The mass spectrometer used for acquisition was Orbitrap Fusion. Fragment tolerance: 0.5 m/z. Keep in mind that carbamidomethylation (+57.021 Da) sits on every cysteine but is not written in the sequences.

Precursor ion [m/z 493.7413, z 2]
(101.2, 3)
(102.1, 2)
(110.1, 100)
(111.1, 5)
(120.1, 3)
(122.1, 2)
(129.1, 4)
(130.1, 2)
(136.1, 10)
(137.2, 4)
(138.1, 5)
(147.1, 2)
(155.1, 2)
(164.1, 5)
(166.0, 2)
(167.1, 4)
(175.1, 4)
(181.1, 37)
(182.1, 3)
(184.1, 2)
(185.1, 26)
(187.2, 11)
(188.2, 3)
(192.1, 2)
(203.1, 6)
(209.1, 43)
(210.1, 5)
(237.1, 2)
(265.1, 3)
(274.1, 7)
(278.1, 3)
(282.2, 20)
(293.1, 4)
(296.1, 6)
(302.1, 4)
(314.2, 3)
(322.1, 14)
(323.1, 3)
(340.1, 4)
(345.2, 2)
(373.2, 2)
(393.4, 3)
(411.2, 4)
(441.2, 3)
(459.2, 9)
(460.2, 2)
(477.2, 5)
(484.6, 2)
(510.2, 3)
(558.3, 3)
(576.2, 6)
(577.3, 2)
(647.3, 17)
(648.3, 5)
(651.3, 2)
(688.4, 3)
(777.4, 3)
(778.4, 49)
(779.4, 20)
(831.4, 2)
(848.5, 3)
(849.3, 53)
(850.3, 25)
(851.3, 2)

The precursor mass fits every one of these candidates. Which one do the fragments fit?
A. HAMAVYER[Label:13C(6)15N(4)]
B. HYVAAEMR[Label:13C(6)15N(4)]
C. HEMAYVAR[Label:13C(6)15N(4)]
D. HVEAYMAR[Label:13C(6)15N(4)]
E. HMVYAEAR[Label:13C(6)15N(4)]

Choice A (HAMAVYER[Label:13C(6)15N(4)]).

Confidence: 99%
What each peak is: 136.1 is Y immonium | 167.1 is y1-H2O+ | 181.1 is a2+ | 185.1 is y1+ | 209.1 is b2+ | 296.1 is y2-H2O+ | 314.2 is y2+ | 322.1 is b3-H2O+ | 340.1 is b3+ | 411.2 is b4+ | 459.2 is y3-H2O+ | 477.2 is y3+ | 510.2 is b5+ | 558.3 is y4-H2O+ | 576.2 is y4+ | 577.3 is y4+ isotope | 647.3 is y5+ | 648.3 is y5+ isotope | 778.4 is y6+ | 779.4 is y6+ isotope | 831.4 is y7-H2O+ | 849.3 is y7+ | 850.3 is y7+ isotope